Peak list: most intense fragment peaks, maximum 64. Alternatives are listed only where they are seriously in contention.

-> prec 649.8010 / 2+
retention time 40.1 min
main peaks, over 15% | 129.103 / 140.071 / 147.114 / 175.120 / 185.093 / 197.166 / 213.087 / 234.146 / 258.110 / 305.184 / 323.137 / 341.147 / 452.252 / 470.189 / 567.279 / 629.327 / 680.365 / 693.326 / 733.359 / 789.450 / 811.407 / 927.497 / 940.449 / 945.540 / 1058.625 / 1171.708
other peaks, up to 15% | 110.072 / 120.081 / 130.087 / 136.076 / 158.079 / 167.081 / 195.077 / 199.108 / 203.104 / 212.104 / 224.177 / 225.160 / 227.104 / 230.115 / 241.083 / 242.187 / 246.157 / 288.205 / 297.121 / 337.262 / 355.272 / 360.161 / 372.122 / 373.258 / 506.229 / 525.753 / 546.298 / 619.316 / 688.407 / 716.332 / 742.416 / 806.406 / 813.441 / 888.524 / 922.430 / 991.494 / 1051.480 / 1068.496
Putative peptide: ETQEMLDFASK
How sure: confident
Explained intensity: 37%
Cleavages seen: 8 of 10
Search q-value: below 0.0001
Order not shown by the fragments: E1-Q3
Ion assignments: 147.114 (y1) | 234.146 (y2) | 305.184 (y3) | 452.252 (y4) | 567.279 (y5) | 680.365 (y6) | 811.407 (y7) | 940.449 (y8) | 129.103 (y1-H2O) | 130.087 (y1-NH3) | 922.430 (y8-H2O) | 1051.480 (y9-NH3) | 525.753 (y9-H2O^2) | 213.087 (b2-H2O) | 341.147 (b3-H2O) | 470.189 (b4-H2O) | 203.104 (a2) | 360.161 (int(MLD)) | 120.081 (Imm-F)
Apparently also in the isolation window: KTM[Oxidation]EINPENAIM[Oxidation]EELR, 3+, precursor 650.65. Ions: 175.120 (y1) | 288.205 (y2) | 506.229 (b4) | 619.316 (b5) | 693.326 (y5) | 733.359 (b6) | 806.406 (y6) | 991.494 (y8)

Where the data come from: Digestion of the proteins employed trypsin. Fragmentation by HCD.